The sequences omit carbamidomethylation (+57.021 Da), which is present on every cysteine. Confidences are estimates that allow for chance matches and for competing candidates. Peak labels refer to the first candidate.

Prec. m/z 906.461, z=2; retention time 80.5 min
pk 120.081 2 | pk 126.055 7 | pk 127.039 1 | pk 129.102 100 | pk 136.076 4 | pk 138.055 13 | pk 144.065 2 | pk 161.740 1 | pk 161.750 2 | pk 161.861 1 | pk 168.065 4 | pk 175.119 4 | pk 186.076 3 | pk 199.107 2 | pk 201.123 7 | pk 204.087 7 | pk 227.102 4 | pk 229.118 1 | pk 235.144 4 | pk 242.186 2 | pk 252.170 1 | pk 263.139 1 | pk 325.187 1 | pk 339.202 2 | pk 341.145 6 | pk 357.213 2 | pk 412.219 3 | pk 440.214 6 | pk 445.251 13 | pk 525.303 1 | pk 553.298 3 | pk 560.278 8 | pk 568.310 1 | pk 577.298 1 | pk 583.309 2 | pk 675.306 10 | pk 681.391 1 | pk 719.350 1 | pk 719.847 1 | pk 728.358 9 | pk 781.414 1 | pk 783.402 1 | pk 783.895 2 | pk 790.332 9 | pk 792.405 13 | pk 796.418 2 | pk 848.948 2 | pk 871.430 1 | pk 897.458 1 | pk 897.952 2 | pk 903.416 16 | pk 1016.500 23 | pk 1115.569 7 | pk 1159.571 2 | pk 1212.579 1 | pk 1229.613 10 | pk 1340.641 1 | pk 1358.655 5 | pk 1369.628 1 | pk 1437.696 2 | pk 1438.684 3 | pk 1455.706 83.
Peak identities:
m/z 175.119: y1
m/z 445.251: y4
m/z 560.278: y5
m/z 675.306: y6
m/z 790.332: y7
m/z 903.416: y8
m/z 1016.500: y9
m/z 1115.569: y10
m/z 1229.613: y11
m/z 1358.655: y12
m/z 1455.706: y13
m/z 728.358: y13^2+
m/z 792.405: y14^2+
m/z 848.948: y15^2+
m/z 229.118: b2
m/z 357.213: b3
m/z 583.309: b5
m/z 796.418: b7
m/z 1212.579: y11-NH3
m/z 1340.641: y12-H2O
m/z 1437.696: y13-H2O
m/z 1438.684: y13-NH3
m/z 719.350: y13-H2O^2+
m/z 719.847: y13-NH3^2+
m/z 783.402: y14-H2O^2+
m/z 783.895: y14-NH3^2+
m/z 339.202: b3-H2O
m/z 201.123: a2
m/z 897.458: parent-H2O^2+
m/z 897.952: parent-NH3^2+
m/z 199.107: int PE-CO
m/z 227.102: int PE
m/z 242.186: int LK
m/z 341.145: int PEN
m/z 440.214: int PENV
m/z 553.298: int PENVL
Best candidate: DLKPENVLLDDDGNVR (confidence 99%)
Modifications: none; Molecular formula: C76H126N22O29; Intensity explained: 61%; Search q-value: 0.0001; Organism: Bos taurus; Observed mass: 1810.907 Da; Order not shown by the fragments: G13-V15

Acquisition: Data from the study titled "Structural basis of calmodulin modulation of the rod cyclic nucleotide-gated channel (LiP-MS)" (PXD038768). Organism(s): Bos taurus. Experimental condition: material: rod outer segment membranes. Protein cleavage by trypsin. Acquisition: HCD on Orbitrap Exploris 480.